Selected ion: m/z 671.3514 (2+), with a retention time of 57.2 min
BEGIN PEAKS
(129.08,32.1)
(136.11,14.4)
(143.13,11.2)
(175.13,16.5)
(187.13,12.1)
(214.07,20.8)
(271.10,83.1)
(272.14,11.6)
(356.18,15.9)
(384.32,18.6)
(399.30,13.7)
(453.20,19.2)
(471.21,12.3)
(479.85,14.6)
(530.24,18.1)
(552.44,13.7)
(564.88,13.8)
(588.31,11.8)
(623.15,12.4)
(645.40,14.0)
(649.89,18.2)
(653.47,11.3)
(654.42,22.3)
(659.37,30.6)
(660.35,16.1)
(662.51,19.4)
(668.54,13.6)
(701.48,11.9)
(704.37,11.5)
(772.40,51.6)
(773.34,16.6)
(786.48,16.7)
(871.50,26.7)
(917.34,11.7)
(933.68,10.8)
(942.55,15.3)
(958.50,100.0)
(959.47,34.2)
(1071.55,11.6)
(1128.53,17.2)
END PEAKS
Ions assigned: 175.13 -> y1, 399.30 -> y3, 530.24 -> y4, 659.37 -> y5, 772.40 -> y6, 871.50 -> y7, 958.50 -> y8, 479.85 -> y8++, 1071.55 -> y9, 1128.53 -> y10, 564.88 -> y10++, 214.07 -> b2, 271.10 -> b3, 384.32 -> b4, 471.21 -> b5, 453.20 -> b5-H2O, 356.18 -> a4, 662.51 -> precursor-H2O++, 660.35 -> y5 isotope, 773.34 -> y6 isotope, 959.47 -> y8 isotope
Top candidate: (carb)-GLGISVLEMSHR
Estimated probability: 90%
Monoisotopic mass: 1340.6871 Da | Precursor error: +0.9 ppm | Share of listed intensity explained: 67% | Bond coverage: 9 of 11 | Protein's organism: Mus musculus | Measured neutral mass: 1340.688 Da | Residues whose order the peaks leave open: G1-L2, S10-H11

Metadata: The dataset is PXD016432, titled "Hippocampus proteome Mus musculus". The sample originates from Mus musculus. The enzyme used for digestion was trypsin. Fragmentation by HCD; spectra measured on Orbitrap Fusion ETD. Fragment m/z values are accurate only to about 0.5.